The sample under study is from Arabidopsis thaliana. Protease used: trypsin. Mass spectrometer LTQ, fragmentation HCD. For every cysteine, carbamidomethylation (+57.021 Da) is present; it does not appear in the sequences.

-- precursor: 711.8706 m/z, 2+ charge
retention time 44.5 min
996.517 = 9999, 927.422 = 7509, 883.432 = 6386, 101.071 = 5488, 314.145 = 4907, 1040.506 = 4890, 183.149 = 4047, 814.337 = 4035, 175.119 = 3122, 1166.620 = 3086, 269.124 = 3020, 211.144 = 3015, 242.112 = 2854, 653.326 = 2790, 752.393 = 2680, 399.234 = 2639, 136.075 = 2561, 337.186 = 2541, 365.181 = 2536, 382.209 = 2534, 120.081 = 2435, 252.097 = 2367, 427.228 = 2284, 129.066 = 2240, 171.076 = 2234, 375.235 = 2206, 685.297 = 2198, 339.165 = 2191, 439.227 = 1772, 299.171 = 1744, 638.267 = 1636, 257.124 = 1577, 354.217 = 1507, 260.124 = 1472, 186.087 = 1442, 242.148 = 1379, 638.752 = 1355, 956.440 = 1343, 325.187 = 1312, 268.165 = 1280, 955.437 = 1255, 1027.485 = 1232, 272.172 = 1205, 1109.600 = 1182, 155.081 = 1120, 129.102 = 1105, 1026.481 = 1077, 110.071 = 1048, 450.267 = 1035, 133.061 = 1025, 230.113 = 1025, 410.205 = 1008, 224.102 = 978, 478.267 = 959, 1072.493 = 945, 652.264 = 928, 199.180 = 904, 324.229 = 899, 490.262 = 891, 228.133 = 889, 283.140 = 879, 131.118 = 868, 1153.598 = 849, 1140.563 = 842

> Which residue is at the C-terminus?
Arginine [R].

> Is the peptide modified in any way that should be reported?
No modifications to list.

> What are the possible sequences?
#1 GAQGIIMVYDVTR: 0.99

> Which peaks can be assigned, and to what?
| m/z | ion |
|---|---|
| 101.071 | a2 |
| 129.066 | b2 |
| 136.075 | imm. Y |
| 175.119 | y1 |
| 257.124 | b3 |
| 299.171 | internal QGI |
| 314.145 | b4 |
| 375.235 | y3 |
| 399.234 | a5 |
| 410.205 | b5-NH3 |
| 427.228 | b5 |
| 490.262 | y4 |
| 653.326 | y5 |
| 752.393 | y6 |
| 883.432 | y7 |
| 996.517 | y8 |
| 1109.600 | y9 |
| 1166.620 | y10 |

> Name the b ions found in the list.
b2, b3, b4 and b5.

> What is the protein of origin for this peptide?
Ras-related protein RABC1 (RABC1, O23657), residues 84 to 96; the same sequence is also encoded elsewhere (other genes: 2).